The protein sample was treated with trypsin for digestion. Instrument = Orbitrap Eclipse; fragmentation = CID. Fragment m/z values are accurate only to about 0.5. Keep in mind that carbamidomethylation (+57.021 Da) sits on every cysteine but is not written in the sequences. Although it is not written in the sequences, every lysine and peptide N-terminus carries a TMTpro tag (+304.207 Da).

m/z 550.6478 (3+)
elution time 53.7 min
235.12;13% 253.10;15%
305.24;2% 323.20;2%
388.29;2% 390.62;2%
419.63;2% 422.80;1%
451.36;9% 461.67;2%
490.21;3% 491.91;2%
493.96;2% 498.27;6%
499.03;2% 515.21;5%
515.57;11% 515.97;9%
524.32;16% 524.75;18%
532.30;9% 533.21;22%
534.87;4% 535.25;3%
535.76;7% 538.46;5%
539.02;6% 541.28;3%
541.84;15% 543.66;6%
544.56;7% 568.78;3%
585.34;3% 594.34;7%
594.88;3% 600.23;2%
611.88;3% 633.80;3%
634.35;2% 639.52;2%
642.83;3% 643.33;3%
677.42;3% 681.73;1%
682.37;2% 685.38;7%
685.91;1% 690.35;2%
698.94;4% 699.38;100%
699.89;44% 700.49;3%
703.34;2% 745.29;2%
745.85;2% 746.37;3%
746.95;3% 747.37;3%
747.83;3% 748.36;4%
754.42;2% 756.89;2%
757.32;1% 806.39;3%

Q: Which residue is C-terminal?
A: It is histidine (H).

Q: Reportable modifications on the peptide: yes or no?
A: None.

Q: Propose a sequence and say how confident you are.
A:
1. RIQTPEASPLPH (confidence 95%)

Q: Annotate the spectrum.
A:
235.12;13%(y2-H2O) 253.10;15%(y2)
305.24;2%(n/a) 323.20;2%(n/a)
388.29;2%(n/a) 390.62;2%(n/a)
419.63;2%(n/a) 422.80;1%(n/a)
451.36;9%(n/a) 461.67;2%(n/a)
490.21;3%(n/a) 491.91;2%(n/a)
493.96;2%(n/a) 498.27;6%(n/a)
499.03;2%(n/a) 515.21;5%(n/a)
515.57;11%(b6^2) 515.97;9%(n/a)
524.32;16%(n/a) 524.75;18%(n/a)
532.30;9%(y5-H2O) 533.21;22%(n/a)
534.87;4%(n/a) 535.25;3%(n/a)
535.76;7%(n/a) 538.46;5%(n/a)
539.02;6%(n/a) 541.28;3%(n/a)
541.84;15%(b7-H2O^2) 543.66;6%(n/a)
544.56;7%(n/a) 568.78;3%(n/a)
585.34;3%(n/a) 594.34;7%(b8^2)
594.88;3%(n/a) 600.23;2%(n/a)
611.88;3%(n/a) 633.80;3%(n/a)
634.35;2%(n/a) 639.52;2%(n/a)
642.83;3%(n/a) 643.33;3%(n/a)
677.42;3%(n/a) 681.73;1%(n/a)
682.37;2%(n/a) 685.38;7%(n/a)
685.91;1%(n/a) 690.35;2%(n/a)
698.94;4%(n/a) 699.38;100%(b10^2)
699.89;44%(n/a) 700.49;3%(n/a)
703.34;2%(n/a) 745.29;2%(n/a)
745.85;2%(n/a) 746.37;3%(n/a)
746.95;3%(n/a) 747.37;3%(n/a)
747.83;3%(n/a) 748.36;4%(n/a)
754.42;2%(n/a) 756.89;2%(n/a)
757.32;1%(n/a) 806.39;3%(n/a)

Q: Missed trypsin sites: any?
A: It contains 1, located after R1.

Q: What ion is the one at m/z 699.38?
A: m/z 699.38 corresponds to b10^2, i.e. the first 10 residues (RIQTPEASPL), charge 2+.

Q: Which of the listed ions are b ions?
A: b6, b8 and b10.

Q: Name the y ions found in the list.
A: y2.